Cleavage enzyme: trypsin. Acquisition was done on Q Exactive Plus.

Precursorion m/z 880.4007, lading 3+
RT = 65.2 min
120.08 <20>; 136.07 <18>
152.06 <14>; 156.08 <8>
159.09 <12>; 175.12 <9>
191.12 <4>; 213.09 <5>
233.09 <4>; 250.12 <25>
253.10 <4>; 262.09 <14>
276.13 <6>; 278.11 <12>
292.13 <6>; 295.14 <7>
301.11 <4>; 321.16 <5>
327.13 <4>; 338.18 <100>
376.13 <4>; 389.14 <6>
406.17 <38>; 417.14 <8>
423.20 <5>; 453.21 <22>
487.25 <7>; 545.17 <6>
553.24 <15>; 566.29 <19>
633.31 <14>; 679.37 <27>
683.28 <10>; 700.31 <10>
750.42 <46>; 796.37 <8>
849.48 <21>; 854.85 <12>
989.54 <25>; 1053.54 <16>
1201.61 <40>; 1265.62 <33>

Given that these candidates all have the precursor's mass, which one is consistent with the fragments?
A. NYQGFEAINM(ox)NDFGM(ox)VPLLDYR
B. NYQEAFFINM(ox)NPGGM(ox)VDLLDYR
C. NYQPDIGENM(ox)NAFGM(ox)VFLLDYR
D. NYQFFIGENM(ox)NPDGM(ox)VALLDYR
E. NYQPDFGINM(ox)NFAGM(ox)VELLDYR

D
The b and y ion matches total 7 for A, 7 for B, 7 for C, 14 for D and 7 for E.

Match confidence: 99%
Assigned peaks: imm F (120.08), imm Y (136.07), y1 (175.12), internal PD (213.09), a2 (250.12), internal NM(ox) (262.09), internal QF (276.13), b2 (278.11), internal YQ (292.13), internal FF (295.14), internal GEN (301.11), y2-NH3 (321.16), internal NPD (327.13), y2 (338.18), internal NM(ox)N (376.13), b3-NH3 (389.14), b3 (406.17), internal QFF (423.20), y3 (453.21), b4 (553.24), y4 (566.29), y11++ (633.31), y5 (679.37), b5-NH3 (683.28), b5 (700.31), y6 (750.42), b6-NH3 (796.37), y7 (849.48), y9-CH4SO (989.54), y9 (1053.54), y11-CH4SO (1201.61), y11 (1265.62)